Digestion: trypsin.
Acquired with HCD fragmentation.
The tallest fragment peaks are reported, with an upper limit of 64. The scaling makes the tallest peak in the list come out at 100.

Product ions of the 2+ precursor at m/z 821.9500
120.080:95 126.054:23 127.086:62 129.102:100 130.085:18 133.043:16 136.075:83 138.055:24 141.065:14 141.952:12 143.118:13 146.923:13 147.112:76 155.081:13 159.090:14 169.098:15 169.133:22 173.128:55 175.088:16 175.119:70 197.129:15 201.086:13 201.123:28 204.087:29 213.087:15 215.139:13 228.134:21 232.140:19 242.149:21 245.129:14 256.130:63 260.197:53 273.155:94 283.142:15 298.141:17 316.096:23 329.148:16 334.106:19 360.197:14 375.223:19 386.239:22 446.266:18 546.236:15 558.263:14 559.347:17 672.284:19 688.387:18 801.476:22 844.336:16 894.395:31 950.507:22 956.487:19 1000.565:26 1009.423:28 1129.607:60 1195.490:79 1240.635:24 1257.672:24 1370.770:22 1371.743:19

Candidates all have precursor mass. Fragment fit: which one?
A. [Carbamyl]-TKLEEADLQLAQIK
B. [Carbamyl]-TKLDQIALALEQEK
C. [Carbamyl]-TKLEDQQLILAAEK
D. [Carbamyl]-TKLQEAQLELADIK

Selected: D, [Carbamyl]-TKLQEAQLELADIK. The b and y ion matches total 6 for A, 5 for B, 5 for C and 11 for D.

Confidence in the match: 95%
What each peak is: {"129.102": "y1-H2O", "130.085": "y1-NH3", "147.112": "y1", "256.130": "b2-NH3", "260.197": "y2", "273.155": "b2", "329.148": "QEA internal", "375.223": "y3", "386.239": "b3", "559.347": "y5", "688.387": "y6", "801.476": "y7", "1000.565": "y9", "1129.607": "y10", "1240.635": "y11-NH3", "1257.672": "y11"}